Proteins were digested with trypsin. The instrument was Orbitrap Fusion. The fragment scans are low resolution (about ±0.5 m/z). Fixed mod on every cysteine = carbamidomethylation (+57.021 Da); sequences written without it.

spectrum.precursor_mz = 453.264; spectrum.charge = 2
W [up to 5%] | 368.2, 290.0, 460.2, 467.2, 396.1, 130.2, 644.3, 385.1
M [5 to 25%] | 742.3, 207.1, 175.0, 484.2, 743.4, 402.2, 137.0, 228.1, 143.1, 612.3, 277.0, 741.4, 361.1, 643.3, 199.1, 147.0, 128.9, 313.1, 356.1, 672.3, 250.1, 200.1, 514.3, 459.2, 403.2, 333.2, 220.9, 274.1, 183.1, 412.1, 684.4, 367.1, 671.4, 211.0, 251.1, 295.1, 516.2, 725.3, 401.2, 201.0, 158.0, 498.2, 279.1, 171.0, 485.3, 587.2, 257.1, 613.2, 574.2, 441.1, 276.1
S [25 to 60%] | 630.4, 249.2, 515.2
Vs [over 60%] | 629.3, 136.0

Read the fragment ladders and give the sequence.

Neutral mass 904.513 Da (precursor m/z 453.264, 2+).

y series, read from the C-terminus, beginning at water plus a proton (19.018):
y1 175.0: +156.0 = R
y2 274.1: +99.1 = V
y3 402.2: +128.1 = K/Q
y4 515.2: +113.0 = L/I
y5 629.3: +114.1 = N
y6 742.3: +113.0 = L/I
Step from the final y ion to the whole peptide (MH+): 163.2 = Y

The matched sequence, YLNIQVR, has a theoretical mass of 904.513 Da. Note that the steps do not separate L from I or K from Q.

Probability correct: 99%
What each peak is: 175.0 = y1+, 274.1 = y2+, 402.2 = y3+, 515.2 = y4+, 629.3 = y5+, 742.3 = y6+, 277.0 = b2+, 158.0 = y1-NH3+, 257.1 = y2-NH3+, 385.1 = y3-NH3+, 498.2 = y4-NH3+, 612.3 = y5-NH3+, 725.3 = y6-NH3+, 249.2 = a2+, 516.2 = y4+ isotope, 613.2 = y5-NH3+ isotope, 630.4 = y5+ isotope